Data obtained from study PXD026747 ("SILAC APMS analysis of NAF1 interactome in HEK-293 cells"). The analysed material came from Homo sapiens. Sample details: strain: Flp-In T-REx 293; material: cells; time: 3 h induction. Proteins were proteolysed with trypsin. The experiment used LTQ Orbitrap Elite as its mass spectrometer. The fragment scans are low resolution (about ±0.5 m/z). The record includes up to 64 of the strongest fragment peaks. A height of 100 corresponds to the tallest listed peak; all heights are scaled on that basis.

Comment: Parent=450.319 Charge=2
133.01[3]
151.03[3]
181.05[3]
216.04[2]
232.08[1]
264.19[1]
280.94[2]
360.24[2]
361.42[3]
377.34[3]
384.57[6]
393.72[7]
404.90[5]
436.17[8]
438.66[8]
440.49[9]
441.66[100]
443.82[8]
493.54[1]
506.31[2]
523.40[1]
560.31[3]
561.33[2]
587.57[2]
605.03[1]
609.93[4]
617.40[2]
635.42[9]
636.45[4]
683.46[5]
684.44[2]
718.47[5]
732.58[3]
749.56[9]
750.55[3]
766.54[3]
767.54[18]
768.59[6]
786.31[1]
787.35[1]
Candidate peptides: {"K(+4.03)K(+4.03)EEIIK(+4.03)": "weak, 60%", "K(+4.03)K(+4.03)EELLK(+4.03)": "very weak, 30%", "K(+4.03)K(+4.03)EEILK(+4.03)": "very weak, 10%"}
The sequence fits with Ile and with Leu.
Neutral mass: 898.623 Da
Marked peaks (first sequence):
ion	m/z
y1	151.03
y5	635.42
y6	767.54
b4	523.40
b5	636.45
b6	749.56
b6-NH3	732.58
parent-H2O 2+	441.66
y6 isotope	768.59